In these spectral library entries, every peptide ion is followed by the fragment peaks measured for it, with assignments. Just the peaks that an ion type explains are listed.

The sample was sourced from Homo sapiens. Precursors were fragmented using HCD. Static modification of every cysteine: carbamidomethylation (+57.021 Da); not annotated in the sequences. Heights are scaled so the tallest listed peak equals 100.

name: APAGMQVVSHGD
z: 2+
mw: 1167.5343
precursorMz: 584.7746
mz_array: [110.072,141.103,169.098,225.098,226.118,240.134,297.155,328.125,400.202,415.156,428.195,514.227,549.261,613.295,655.330,724.328,741.353,754.392,872.390,929.419,1000.444]
intensity_array: [43,100,78,10,22,44,16,49,11,99,16,55,26,47,18,25,27,17,16,79,92]
assignment: ["Imm-H","a2","b2","internal SH","internal PAG","b3","b4","y3","a5","y4","b5","y5","y11++","y6","b7","y7-NH3","y7","b8","y8","y9","y10"]
Match confidence: confident